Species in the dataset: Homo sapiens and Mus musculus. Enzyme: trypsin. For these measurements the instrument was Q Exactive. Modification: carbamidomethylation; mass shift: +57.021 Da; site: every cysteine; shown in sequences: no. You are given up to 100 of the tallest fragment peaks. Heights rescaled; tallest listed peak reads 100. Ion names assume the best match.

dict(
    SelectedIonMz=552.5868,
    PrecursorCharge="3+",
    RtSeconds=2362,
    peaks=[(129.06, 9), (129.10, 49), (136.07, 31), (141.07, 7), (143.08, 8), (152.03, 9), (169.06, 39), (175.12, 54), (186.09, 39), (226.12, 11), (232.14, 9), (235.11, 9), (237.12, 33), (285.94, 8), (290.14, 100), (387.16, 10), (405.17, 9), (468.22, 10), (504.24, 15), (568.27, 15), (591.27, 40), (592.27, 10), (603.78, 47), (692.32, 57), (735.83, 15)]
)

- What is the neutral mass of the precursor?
  1654.739 Da; that is (m/z − 1.00728) times 3.

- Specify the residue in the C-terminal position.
  Arginine [R].

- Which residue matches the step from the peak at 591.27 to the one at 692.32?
  The separation is 101.05, consistent with threonine (T) at residue mass 101.05.

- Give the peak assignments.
  175.12 is y1 +R, 290.14 is y2 +D, 405.17 is y3 +D, 504.24 is y4 +V, 591.27 is y5 +S, 692.32 is y6 +T, 468.22 is y8^2 +DK, 568.27 is y10^2 +AE, 603.78 is y11^2 +A, 735.83 is y13^2 +TY, 186.09 is b2 +GQ, 592.27 is b6, 387.16 is y3-H2O, 169.06 is b2-NH3, 143.08 is internal-AA, 235.11 is internal-YA, 136.07 is immonium Y

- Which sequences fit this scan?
  - GQTYAAEDKTSVDDR: very strong

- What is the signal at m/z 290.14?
  m/z 290.14 represents y2, namely the last 2 residues (DR), charge 1+.

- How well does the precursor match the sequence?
  m/z calculated: 552.5884. Resulting error: -2.9 ppm.

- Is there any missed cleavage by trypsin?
  The missed-cleavage count is 1, with no cut after K9.

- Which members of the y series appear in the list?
  y1, y2, y3, y4, y5, y6, y8, y10, y11 and y13.